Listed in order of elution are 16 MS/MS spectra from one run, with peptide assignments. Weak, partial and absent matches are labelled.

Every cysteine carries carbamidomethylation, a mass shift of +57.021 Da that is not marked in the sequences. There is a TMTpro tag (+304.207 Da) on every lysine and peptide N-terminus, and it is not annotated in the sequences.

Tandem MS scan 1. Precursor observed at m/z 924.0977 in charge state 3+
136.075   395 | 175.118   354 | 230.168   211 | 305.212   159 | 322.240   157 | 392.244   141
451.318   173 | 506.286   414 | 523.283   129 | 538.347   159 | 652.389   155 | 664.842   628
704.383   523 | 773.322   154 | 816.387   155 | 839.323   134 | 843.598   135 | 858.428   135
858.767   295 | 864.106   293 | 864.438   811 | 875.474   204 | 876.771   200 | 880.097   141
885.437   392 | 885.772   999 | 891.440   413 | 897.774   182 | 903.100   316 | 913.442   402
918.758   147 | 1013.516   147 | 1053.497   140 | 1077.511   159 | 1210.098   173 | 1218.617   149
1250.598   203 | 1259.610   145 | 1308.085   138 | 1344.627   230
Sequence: SNPTPM[Oxidation]EPTS[Phospho]PGEHQQNSK [85%] / SNPTPM[Oxidation]EPT[Phospho]SPGEHQQNSK [15%]
These differ only in where the modification sits.
Formula: C100[13C]14H183N28[15N]4O43PS | Measured neutral mass: 2769.271 Da
Annotated peaks under the best match:
* 664.842 = y9++
* 704.383 = b4
* 506.286 = b2
* 891.440 = p-H3PO4+++
* 1344.627 = b10-H3PO4
* 451.318 = y1
* 538.347 = y2
* 1077.511 = b7
* 305.212 = whole tag
* 652.389 = y3
* 1013.516 = b7-CH4SO
* 392.244 = b1
* 523.283 = y6++

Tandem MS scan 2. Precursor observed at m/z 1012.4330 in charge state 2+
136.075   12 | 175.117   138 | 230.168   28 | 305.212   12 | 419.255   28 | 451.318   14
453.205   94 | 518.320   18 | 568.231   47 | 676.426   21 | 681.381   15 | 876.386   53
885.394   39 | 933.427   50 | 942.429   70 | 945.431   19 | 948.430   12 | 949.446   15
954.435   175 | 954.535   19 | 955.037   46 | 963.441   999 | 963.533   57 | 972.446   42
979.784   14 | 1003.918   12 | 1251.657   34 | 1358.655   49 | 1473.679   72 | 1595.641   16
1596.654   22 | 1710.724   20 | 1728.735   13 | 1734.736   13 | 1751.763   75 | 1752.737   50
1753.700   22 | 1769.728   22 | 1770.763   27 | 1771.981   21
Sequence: NVYS[Phospho]SSRYDDYDR [40%] / NVYSS[Phospho]SRYDDYDR [30%] / NVYSSS[Phospho]RYDDYDR [30%]
These differ only in where the modification sits.
Measured neutral mass: 2022.851 Da
Annotated peaks under the best match:
* 963.441 = p-H3PO4++
* 175.117 = y1
* 453.205 = y3
* 1751.763 = b12-H3PO4
* 1473.679 = b10-H3PO4
* 876.386 = b12-H3PO4++
* 1358.655 = b9-H3PO4
* 568.231 = y4
* 419.255 = b1
* 518.320 = b2
* 681.381 = b3
* 1734.736 = b11
* 305.212 = whole tag
* 1003.918 = p-NH3++
* 136.075 = Imm-Y

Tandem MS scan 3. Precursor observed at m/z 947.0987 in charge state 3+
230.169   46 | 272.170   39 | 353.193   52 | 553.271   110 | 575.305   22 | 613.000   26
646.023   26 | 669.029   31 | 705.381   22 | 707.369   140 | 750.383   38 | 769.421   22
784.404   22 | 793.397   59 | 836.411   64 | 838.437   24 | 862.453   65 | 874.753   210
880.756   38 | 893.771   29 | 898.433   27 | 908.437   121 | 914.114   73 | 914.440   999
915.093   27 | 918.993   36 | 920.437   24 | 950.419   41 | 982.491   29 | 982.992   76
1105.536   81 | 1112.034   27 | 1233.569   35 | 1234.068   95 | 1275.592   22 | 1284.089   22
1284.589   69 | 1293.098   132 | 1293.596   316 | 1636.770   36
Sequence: ERDTSPDKGELVS[Phospho]DEEEDT [75%] / ERDTSPDKGELVSDEEEDT[Phospho] [15%]
These differ only in where the modification sits.
Measured neutral mass: 2838.274 Da
Annotated peaks under the best match:
* 914.440 = p-H3PO4+++
* 553.271 = b7++
* 1105.536 = b7
* 862.453 = b10++
* 353.193 = b3++
* 1636.770 = y12-H3PO4
* 918.993 = b11++
* 769.421 = b8++
* 705.381 = b3

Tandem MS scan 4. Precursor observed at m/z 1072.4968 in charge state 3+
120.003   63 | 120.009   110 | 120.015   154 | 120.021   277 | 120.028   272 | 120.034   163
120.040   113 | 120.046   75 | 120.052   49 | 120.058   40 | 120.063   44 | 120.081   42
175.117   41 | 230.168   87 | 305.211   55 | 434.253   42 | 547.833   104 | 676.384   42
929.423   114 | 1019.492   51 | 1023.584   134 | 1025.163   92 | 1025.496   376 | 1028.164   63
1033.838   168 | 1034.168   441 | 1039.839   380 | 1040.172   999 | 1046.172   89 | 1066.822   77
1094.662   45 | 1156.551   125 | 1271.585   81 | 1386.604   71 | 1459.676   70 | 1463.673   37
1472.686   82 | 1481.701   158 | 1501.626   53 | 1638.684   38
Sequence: EIKDS[Phospho]TSQHDDDNISTTSGFSSR [40%] / EIKDSTS[Phospho]QHDDDNISTTSGFSSR [35%] / EIKDST[Phospho]SQHDDDNISTTSGFSSR [10%]
These differ only in where the modification sits.
Measured neutral mass: 3214.469 Da
Annotated peaks under the best match:
* 1040.172 = p-H3PO4+++ 13C
* 1039.839 = p-H3PO4+++
* 1156.551 = y11
* 929.423 = y9
* 547.833 = b4++
* 1271.585 = y12
* 1066.822 = p-NH3+++
* 1386.604 = y13
* 305.211 = whole tag
* 1501.626 = y14
* 1094.662 = b4
* 120.081 = Imm-F
* 676.384 = b7-H3PO4++
* 434.253 = b1
* 175.117 = y1
* 1638.684 = y15

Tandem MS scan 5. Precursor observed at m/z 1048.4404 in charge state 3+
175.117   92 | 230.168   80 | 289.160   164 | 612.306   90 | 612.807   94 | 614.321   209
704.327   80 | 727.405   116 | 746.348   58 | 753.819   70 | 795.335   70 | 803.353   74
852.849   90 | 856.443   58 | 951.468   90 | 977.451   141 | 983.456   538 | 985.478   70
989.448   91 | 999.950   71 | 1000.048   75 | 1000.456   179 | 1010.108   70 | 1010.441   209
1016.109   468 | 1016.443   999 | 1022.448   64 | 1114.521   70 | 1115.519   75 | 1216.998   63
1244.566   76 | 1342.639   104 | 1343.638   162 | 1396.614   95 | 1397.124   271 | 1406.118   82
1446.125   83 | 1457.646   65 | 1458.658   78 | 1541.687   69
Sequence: S[Phospho]QTTTERDSDT[Phospho]DVEEEELPVENR [30%] / SQTTTERDS[Phospho]DT[Phospho]DVEEEELPVENR [25%] / S[Phospho]QTTTERDS[Phospho]DTDVEEEELPVENR [10%]
These differ only in where the modification sits.
Measured neutral mass: 3142.299 Da
Annotated peaks under the best match:
* 614.321 = y5
* 289.160 = y2
* 1343.638 = y11 13C
* 727.405 = y6
* 1342.639 = y11
* 175.117 = y1
* 704.327 = b10-H3PO4++
* 1458.658 = y12 13C
* 1115.519 = y9 13C
* 1114.521 = y9
* 985.478 = y8
* 1457.646 = y12
* 856.443 = y7

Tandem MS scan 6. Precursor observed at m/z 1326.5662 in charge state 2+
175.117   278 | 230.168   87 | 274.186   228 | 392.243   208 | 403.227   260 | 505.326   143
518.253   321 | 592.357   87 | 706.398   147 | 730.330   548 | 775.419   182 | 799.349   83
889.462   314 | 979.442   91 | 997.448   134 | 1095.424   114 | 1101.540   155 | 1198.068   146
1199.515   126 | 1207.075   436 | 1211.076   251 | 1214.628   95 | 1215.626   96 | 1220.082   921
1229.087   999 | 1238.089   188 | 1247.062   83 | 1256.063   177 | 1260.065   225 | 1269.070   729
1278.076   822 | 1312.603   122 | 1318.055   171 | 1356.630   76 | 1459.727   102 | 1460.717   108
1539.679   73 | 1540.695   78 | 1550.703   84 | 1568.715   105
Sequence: SLSNS[Phospho]NPDISGTPTS[Phospho]PDDEVR [98%]
Formula: C96[13C]7H169N27[15N]2O48P2 | Measured neutral mass: 2651.118 Da
Annotated peaks:
* 730.330 = y6
* 518.253 = y4
* 889.462 = b6-H3PO4
* 175.117 = y1
* 403.227 = y3
* 274.186 = y2
* 392.243 = b1
* 775.419 = b5-H3PO4
* 1318.055 = p-NH3++
* 1101.540 = b8-H3PO4
* 706.398 = b4
* 505.326 = b2
* 997.448 = y9-H3PO4
* 1199.515 = b8
* 1312.603 = b9
* 1095.424 = y9
* 1459.727 = b12-H3PO4
* 1215.626 = b9-H3PO4 13C
* 1214.628 = b9-H3PO4
* 592.357 = b3
* 799.349 = y7-H3PO4
* 1540.695 = b12-H2O 13C
* 1539.679 = b12-H2O

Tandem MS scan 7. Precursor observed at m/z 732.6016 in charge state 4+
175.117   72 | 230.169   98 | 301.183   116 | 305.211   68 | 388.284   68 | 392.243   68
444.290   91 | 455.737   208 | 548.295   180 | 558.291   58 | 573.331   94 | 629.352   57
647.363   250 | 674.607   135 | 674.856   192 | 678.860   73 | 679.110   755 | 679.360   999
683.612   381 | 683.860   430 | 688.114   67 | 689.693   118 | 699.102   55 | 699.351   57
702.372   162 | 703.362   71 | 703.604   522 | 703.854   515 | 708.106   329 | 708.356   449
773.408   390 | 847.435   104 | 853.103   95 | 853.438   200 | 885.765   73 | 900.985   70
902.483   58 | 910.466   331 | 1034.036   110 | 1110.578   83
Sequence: SS[Phospho]SVSS[Phospho]QEEKSLHAEELVGR [25%] / SS[Phospho]SVS[Phospho]SQEEKSLHAEELVGR [25%] / SSS[Phospho]VS[Phospho]SQEEKSLHAEELVGR [20%] / SSS[Phospho]VSS[Phospho]QEEKSLHAEELVGR [20%]
These differ only in where the modification sits.
Measured neutral mass: 2926.377 Da
Annotated peaks under the best match:
* 708.356 = p-H3PO4++++ 13C
* 773.408 = y7
* 910.466 = y8
* 708.106 = p-H3PO4++++
* 647.363 = b4-H3PO4
* 455.737 = y8++
* 548.295 = b3-H3PO4
* 702.372 = y6
* 573.331 = y5
* 444.290 = y4
* 1110.578 = y10
* 175.117 = y1
* 900.985 = y13++
* 392.243 = b1
* 305.211 = whole tag
* 699.351 = y15+++

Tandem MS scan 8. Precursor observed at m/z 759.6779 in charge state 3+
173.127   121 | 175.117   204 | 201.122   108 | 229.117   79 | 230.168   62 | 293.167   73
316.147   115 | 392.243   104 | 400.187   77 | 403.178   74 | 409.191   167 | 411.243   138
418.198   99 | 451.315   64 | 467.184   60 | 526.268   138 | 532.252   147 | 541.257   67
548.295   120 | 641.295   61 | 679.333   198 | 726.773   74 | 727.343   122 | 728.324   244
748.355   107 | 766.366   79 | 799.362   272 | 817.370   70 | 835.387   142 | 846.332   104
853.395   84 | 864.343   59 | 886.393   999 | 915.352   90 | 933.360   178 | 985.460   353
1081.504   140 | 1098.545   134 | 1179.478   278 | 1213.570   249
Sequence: SSS[Phospho]MSSIDLVSASDDVHR [50%] / SS[Phospho]SMSSIDLVSASDDVHR [45%]
These differ only in where the modification sits.
Measured neutral mass: 2276.012 Da
Annotated peaks under the best match:
* 886.393 = y8
* 985.460 = y9
* 1179.478 = b8
* 799.362 = y7
* 1213.570 = y11
* 728.324 = y6
* 175.117 = y1
* 679.333 = b4-H3PO4
* 933.360 = b6-H2O
* 1081.504 = b8-H3PO4
* 411.243 = y3
* 526.268 = y4
* 1098.545 = y10
* 173.127 = internal SI-CO
* 548.295 = b3-H3PO4
* 316.147 = internal SID
* 201.122 = internal SI
* 392.243 = b1
* 846.332 = b5-H2O
* 853.395 = b6-H3PO4
* 766.366 = b5-H3PO4
* 229.117 = internal ID
* 400.187 = y7++
* 403.178 = internal SSID
* 541.257 = y10-NH3++
* 641.295 = y5
* 467.184 = internal DDVH
* 864.343 = b5

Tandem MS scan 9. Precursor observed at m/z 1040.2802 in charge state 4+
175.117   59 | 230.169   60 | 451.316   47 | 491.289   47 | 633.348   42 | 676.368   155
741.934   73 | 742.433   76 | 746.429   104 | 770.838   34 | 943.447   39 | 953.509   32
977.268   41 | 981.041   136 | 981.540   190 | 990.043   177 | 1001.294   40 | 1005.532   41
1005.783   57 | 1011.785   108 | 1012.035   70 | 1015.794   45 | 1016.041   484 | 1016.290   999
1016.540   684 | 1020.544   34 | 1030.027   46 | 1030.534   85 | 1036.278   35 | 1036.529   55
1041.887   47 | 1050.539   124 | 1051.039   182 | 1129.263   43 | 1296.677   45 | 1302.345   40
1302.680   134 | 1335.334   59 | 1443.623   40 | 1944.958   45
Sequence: WGQPPSPTPVPRPPDADPNTPS[Phospho]PKPLEGRPER [50%] / WGQPPSPTPVPRPPDADPNT[Phospho]PSPKPLEGRPER [10%]
These differ only in where the modification sits.
Measured neutral mass: 4157.092 Da
Annotated peaks under the best match:
* 981.540 = y15-H3PO4++ 13C
* 1051.039 = b17++ 13C
* 676.368 = b3
* 981.041 = y15-H3PO4++
* 1050.539 = b17++
* 1030.534 = y15++ 13C
* 742.433 = y10++ 13C
* 741.934 = y10++
* 175.117 = y1
* 491.289 = b1
* 1030.027 = y15++
* 1944.958 = y14-NH3
* 1015.794 = p-H3PO4++++
* 953.509 = y8

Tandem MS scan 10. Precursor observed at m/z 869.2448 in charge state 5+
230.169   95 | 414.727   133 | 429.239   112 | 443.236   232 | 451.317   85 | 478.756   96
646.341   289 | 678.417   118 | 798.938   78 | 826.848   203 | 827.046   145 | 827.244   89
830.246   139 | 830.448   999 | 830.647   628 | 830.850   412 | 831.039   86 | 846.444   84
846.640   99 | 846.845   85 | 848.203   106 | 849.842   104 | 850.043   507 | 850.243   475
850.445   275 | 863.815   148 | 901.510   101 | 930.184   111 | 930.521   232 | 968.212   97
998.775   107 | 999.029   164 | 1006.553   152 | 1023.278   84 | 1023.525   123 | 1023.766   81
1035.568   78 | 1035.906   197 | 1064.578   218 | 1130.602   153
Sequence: TGS[Phospho]NIS[Phospho]GASSDISLDEQYKHQLEETKK [15%] / TGS[Phospho]NISGAS[Phospho]SDISLDEQYKHQLEETKK [5%] / TGS[Phospho]NISGASS[Phospho]DISLDEQYKHQLEETKK [5%] / TGS[Phospho]NISGASSDIS[Phospho]LDEQYKHQLEETKK [5%]
These differ only in where the modification sits.
Measured neutral mass: 4341.188 Da
Annotated peaks under the best match:
* 646.341 = b4-H3PO4
* 930.521 = y15+++ 13C
* 678.417 = y6++
* 930.184 = y15+++
* 451.317 = y1

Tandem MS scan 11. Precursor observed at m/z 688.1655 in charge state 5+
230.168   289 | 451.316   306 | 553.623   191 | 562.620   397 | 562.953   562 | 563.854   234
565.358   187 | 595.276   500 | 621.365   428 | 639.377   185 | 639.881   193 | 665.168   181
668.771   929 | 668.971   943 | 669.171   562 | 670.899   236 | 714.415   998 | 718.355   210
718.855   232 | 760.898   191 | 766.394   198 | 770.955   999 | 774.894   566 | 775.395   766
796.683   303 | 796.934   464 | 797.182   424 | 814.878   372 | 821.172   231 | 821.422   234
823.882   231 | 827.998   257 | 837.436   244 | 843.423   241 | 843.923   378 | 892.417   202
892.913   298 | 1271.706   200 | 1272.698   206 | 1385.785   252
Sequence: STFAGS[Phospho]PERESIHILSVDEKNK [75%] / ST[Phospho]FAGSPERESIHILSVDEKNK [10%] / S[Phospho]TFAGSPERESIHILSVDEKNK [10%]
These differ only in where the modification sits.
Measured neutral mass: 3435.791 Da
Annotated peaks under the best match:
* 770.955 = y8++
* 714.415 = y7++
* 775.395 = b12-H3PO4++ 13C
* 774.894 = b12-H3PO4++
* 595.276 = b13+++
* 621.365 = y5++
* 843.923 = b13-H3PO4++ 13C
* 814.878 = b12-H2O++
* 451.316 = y1
* 892.913 = b13++ 13C
* 837.436 = b6-H3PO4
* 843.423 = b13-H3PO4++
* 670.899 = y6++
* 563.854 = y4++
* 718.855 = b11-H3PO4++ 13C
* 823.882 = b12++
* 718.355 = b11-H3PO4++
* 892.417 = b13++
* 565.358 = y2

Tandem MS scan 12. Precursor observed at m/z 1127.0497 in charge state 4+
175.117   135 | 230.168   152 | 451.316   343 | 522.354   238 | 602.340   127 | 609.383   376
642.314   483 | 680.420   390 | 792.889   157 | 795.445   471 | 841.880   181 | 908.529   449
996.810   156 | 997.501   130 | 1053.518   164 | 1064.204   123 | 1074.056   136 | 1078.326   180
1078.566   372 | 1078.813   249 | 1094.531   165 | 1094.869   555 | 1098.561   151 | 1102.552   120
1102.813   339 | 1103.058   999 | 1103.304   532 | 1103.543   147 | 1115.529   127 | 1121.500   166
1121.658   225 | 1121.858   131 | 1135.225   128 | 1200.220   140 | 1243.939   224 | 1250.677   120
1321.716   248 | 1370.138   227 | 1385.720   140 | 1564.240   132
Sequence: S[Phospho]LDGAAAVDSADRS[Phospho]PRPTSAPAITQGQVAEGGVLDASAK [70%] / S[Phospho]LDGAAAVDS[Phospho]ADRSPRPTSAPAITQGQVAEGGVLDASAK [10%] / S[Phospho]LDGAAAVDSADRSPRPTS[Phospho]APAITQGQVAEGGVLDASAK [5%]
These differ only in where the modification sits.
Measured neutral mass: 4504.170 Da
Annotated peaks under the best match:
* 795.445 = y5
* 908.529 = y6
* 680.420 = y4
* 609.383 = y3
* 451.316 = y1
* 1321.716 = y11
* 522.354 = y2
* 841.880 = b14-H3PO4++
* 602.340 = b3-H3PO4
* 1102.552 = p-H3PO4++++
* 1250.677 = y10

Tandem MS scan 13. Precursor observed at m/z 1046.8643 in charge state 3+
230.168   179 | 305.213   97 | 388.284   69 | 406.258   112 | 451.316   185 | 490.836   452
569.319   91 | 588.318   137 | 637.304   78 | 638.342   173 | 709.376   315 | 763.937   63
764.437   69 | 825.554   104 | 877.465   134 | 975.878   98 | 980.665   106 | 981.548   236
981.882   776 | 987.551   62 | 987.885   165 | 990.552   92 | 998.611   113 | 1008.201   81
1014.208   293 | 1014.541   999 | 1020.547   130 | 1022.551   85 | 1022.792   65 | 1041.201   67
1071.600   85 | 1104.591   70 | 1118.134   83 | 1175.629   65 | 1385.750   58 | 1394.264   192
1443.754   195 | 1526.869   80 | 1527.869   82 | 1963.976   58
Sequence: TYS[Phospho]APAINAIQGGSFES[Phospho]PKK [90%] / TYS[Phospho]APAINAIQGGS[Phospho]FESPKK [10%]
These differ only in where the modification sits.
Formula: C116[13C]21H221N27[15N]6O45P2 | Measured neutral mass: 3137.571 Da
Annotated peaks under the best match:
* 1014.541 = p-H3PO4+++ 13C
* 490.836 = y3++
* 709.376 = b4-H3PO4
* 1014.208 = p-H3PO4+++
* 451.316 = y1
* 638.342 = b3-H3PO4
* 877.465 = b6-H3PO4
* 406.258 = b1
* 980.665 = y3
* 305.213 = whole tag
* 990.552 = b7-H3PO4
* 569.319 = b2
* 1527.869 = y9-H3PO4 13C
* 1526.869 = y9-H3PO4
* 1104.591 = b8-H3PO4
* 764.437 = y9-H3PO4++ 13C
* 1175.629 = b9-H3PO4
* 763.937 = y9-H3PO4++

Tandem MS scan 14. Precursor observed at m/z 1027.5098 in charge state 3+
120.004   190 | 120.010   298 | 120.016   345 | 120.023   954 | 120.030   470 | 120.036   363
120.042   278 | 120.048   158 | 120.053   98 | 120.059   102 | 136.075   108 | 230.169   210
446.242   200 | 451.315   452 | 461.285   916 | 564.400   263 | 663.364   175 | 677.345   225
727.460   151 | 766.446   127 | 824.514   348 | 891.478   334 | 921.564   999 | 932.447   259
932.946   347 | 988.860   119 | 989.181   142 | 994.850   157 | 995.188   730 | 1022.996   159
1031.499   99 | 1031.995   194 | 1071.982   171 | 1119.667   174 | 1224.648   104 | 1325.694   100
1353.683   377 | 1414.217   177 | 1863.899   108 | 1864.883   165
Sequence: RSDLDLGYEPEGSAS[Phospho]PTPPYLK [75%] / RSDLDLGYEPEGS[Phospho]ASPTPPYLK [15%]
These differ only in where the modification sits.
Measured neutral mass: 3079.508 Da
Annotated peaks under the best match:
* 921.564 = y5
* 461.285 = y5++
* 451.315 = y1
* 1353.683 = b9
* 824.514 = y4
* 932.946 = b15-H3PO4++ 13C
* 891.478 = b5
* 564.400 = y2
* 932.447 = b15-H3PO4++
* 677.345 = b9++
* 446.242 = b5++
* 1031.995 = b17-H3PO4++ 13C
* 663.364 = b3
* 1119.667 = y7
* 994.850 = p-H3PO4+++
* 727.460 = y3
* 1863.899 = b15-H3PO4
* 136.075 = Imm-Y
* 1224.648 = b8
* 1325.694 = a9
* 1031.499 = b17-H3PO4++

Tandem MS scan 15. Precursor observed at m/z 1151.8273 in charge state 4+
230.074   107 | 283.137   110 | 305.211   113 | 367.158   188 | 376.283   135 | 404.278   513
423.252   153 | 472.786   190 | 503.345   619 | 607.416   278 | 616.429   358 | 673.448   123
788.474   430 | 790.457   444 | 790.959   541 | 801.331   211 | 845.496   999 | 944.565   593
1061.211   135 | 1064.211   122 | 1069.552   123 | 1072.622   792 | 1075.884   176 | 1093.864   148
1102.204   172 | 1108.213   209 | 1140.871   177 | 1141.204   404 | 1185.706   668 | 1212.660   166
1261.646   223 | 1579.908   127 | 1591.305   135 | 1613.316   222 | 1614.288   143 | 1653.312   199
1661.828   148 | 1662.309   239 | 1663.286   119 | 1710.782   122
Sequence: VVLGDGVQLPPGDYSTT[Phospho]PGGTLFSTT[Phospho]PGGTRIIYDRK [15%] / VVLGDGVQLPPGDYS[Phospho]TTPGGTLFSTT[Phospho]PGGTRIIYDRK [10%] / VVLGDGVQLPPGDYSTTPGGTLFS[Phospho]TT[Phospho]PGGTRIIYDRK [10%] / VVLGDGVQLPPGDYS[Phospho]TT[Phospho]PGGTLFSTTPGGTRIIYDRK [5%]
These differ only in where the modification sits.
Measured neutral mass: 4603.280 Da
Annotated peaks under the best match:
* 845.496 = b6
* 1072.622 = b8
* 1185.706 = b9
* 503.345 = b2
* 944.565 = b7
* 790.959 = y11++ 13C
* 404.278 = b1
* 790.457 = y11++
* 788.474 = b5
* 616.429 = b3
* 607.416 = y2
* 367.158 = internal PPGD
* 376.283 = a1
* 1579.908 = y11
* 673.448 = b4
* 305.211 = whole tag
* 230.074 = internal GDG

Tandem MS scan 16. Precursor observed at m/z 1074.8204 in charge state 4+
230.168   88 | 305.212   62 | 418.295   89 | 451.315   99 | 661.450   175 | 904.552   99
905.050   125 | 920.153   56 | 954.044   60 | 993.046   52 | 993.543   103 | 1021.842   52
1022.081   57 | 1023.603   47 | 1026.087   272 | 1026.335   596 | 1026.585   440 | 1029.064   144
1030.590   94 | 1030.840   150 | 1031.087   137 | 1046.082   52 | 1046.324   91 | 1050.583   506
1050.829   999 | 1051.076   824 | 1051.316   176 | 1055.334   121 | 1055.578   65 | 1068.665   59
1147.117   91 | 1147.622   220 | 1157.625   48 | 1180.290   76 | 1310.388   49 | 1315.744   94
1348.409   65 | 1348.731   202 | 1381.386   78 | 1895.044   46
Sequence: IQFTSLYHKEEAPAS[Phospho]PLRPLYPQIS[Phospho]PLK [40%] / IQFTS[Phospho]LYHKEEAPASPLRPLYPQIS[Phospho]PLK [10%] / IQFT[Phospho]SLYHKEEAPASPLRPLYPQIS[Phospho]PLK [5%]
These differ only in where the modification sits.
Measured neutral mass: 4295.252 Da
Annotated peaks under the best match:
* 1147.622 = y17-H2O++
* 661.450 = y3
* 905.050 = y13-H3PO4++ 13C
* 993.543 = b11++ 13C
* 451.315 = y1
* 904.552 = y13-H3PO4++
* 1147.117 = b15-H3PO4++
* 418.295 = b1
* 1068.665 = y7-H3PO4
* 993.046 = b11++

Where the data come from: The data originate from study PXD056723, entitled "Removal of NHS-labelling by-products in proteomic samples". Organisms in this study: Homo sapiens and Bos taurus. The study develops a post-labelling treatment to reverse over-labelling of serine, threonine and tyrosine residues by NHS-ester isobaric (TMT) reagents, aiming to improve identification and quantitation. A BSA/casein digest was treated with methanol, ammonium hydroxide, hydroxylamine or methylamine, and TMTpro-labelled Expi293 human cell peptides were quenched with Tris, hydroxylamine or methylamine, then pooled and phospho-enriched to test compatibility with phosphopeptides. Conditions of this sample: strain: Expi293; material: cell line tryptic peptides; treatment: pooled quench conditions; extract: phosphopeptide enriched (Zr IMAC); pooled channels: Tris, hydroxylamine, methylamine quench. The sample was digested using trypsin. Mass spectrometer Orbitrap Ascend, fragmentation HCD.